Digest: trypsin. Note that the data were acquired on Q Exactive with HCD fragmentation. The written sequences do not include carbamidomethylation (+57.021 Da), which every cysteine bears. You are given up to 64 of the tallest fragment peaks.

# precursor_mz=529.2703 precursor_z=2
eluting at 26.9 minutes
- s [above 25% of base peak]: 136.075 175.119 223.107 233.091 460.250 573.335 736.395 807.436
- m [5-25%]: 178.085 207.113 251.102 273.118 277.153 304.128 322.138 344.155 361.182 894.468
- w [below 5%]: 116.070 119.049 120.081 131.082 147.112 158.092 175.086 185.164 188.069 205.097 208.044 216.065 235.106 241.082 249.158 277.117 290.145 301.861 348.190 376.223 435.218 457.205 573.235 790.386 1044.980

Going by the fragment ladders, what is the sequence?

The precursor, m/z 529.2703 with charge state 2+, has neutral mass 1056.526 Da.

y ladder, read from the C-terminal end, beginning with water plus a proton (19.018):
y1 175.119: +156.101 = R
y2 290.145: +115.026 = D
y3 361.182: +71.037 = A
y4 460.250: +99.068 = V
y5 573.335: +113.085 = L/I
y6 736.395: +163.060 = Y
y7 807.436: +71.041 = A
y8 894.468: +87.032 = S
From the last y ion to the intact peptide (MH+): 163.07 = Y

Here is the b series, read from the N-terminus and starting from a proton (1.007):
b2 251.102: +250.095 = a gap, perhaps S + Y
b3 322.138: +71.036 = A

We match the spectrum to YSAYLVADR, calculated mass 1056.524 Da. Telling L from I takes more than these masses.

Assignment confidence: confident, 99%
Marked peaks: imm(Y) at 136.075, y1-NH3 at 158.092, y1 at 175.119, internal AY-CO at 207.113, a2 at 223.107, b2-H2O at 233.091, internal AY at 235.106, internal YL-CO at 249.158, b2 at 251.102, y2-NH3 at 273.118, internal YL at 277.153, y2 at 290.145, b3-H2O at 304.128, b3 at 322.138, y3-NH3 at 344.155, internal AYL at 348.190, y3 at 361.182, internal YLV at 376.223, y4 at 460.250, y5 at 573.335, y6 at 736.395, y7 at 807.436, y8 at 894.468